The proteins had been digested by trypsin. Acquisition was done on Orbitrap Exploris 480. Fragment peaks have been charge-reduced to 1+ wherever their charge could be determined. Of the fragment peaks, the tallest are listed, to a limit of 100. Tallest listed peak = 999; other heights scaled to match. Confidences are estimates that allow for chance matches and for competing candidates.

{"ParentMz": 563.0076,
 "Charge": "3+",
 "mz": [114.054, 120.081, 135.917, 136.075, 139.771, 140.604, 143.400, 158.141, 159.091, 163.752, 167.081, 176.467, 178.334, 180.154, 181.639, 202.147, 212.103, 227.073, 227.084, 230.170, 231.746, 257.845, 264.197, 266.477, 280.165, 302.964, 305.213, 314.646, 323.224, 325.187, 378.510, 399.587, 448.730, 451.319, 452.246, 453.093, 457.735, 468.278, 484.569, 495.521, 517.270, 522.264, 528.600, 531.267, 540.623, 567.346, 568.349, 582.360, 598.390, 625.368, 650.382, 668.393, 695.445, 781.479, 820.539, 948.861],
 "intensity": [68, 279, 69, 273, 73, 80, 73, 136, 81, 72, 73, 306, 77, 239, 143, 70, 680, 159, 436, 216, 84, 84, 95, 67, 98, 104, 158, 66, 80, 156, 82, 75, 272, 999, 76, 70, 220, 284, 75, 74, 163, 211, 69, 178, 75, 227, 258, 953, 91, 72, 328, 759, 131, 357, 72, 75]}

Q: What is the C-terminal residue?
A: That is lysine (K).

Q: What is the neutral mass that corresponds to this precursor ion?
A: Neutral mass = 3 × (m/z − 1.00728) = 1686.001 Da.

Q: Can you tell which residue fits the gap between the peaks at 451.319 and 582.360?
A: For a gap of 131.041, the match is methionine (M), with residue mass 131.040.

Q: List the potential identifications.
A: [+304.2071]-YVTLPNIMK[+304.2071]
Probability correct: 0.99
Competing matches: none found

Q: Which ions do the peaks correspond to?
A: y1 451.319 | y2 582.360 | y3 695.445 | b1 468.278 | b2 567.346 | b3 668.393 | b4 781.479 | b3-H2O 650.382 | int. LPN 325.187 | Y immonium 136.075 | whole tag 305.213

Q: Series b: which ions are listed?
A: b1, b2, b3 and b4.